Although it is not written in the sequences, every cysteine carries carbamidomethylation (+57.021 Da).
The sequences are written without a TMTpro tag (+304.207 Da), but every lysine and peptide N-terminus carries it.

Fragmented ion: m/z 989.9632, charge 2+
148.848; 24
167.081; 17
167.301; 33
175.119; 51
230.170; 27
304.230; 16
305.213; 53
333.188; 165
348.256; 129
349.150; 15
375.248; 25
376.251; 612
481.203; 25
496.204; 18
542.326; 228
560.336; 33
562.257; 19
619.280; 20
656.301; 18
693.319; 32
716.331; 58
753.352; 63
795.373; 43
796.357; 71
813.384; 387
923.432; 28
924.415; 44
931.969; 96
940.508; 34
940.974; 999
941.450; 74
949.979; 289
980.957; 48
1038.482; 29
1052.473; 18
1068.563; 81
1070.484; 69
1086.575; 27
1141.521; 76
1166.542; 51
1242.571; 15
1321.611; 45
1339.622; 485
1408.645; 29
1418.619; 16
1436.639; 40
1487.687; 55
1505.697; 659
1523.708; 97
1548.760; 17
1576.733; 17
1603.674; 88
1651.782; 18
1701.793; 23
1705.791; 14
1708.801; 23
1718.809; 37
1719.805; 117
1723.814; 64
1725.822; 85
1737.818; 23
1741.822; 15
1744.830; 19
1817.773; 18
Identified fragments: 940.974 -> precursor-H3PO4(2+), 1505.697 -> y16-H3PO4, 376.251 -> b1, 1339.622 -> y14, 813.384 -> y9, 542.326 -> b3-H3PO4, 333.188 -> y3, 348.256 -> a1, 1603.674 -> y16, 1068.563 -> b8-H3PO4, 1141.521 -> y12, 941.450 -> y10, 796.357 -> y9-NH3, 1070.484 -> y11, 753.352 -> y16-H3PO4(2+), 716.331 -> y8, 305.213 -> whole tag, 175.119 -> y1, 1166.542 -> b8, 980.957 -> precursor-H2O(2+), 1321.611 -> y14-H2O, 924.415 -> y10-NH3, 795.373 -> y9-H2O, 940.508 -> b7-H3PO4, 1408.645 -> y15-H3PO4, 1038.482 -> b7, 923.432 -> y10-H2O, 481.203 -> int PPGGGD, 619.280 -> y7, 562.257 -> y6, 1052.473 -> y11-H2O, 1548.760 -> b14-H3PO4, 1242.571 -> y13
Interpretation: APS(ph)PTAEQPPGGGDSAR
Match confidence: 0.99
Not ruled out: none in contention
Formula: C73[13C]7H129N22[15N]2O32P
Calculated mass: 1977.9118 Da
Error: +0.0 ppm
Cleavages seen: 12 of 16
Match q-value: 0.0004
From protein: NGFI-A-binding protein 2 (NAB2, Q15742)
Location: 4-20
Order taken from the database: P2-S3, G12-D14, S15-A16

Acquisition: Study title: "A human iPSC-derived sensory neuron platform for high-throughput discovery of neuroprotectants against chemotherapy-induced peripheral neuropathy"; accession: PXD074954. Sample from Homo sapiens. Sample details: run type: fraction series; extract: Fe-NTA phosphopeptide enrichment; fraction: 17. For digestion, trypsin was used. Mass spectrometer: Orbitrap Ascend. Fragmentation method: HCD.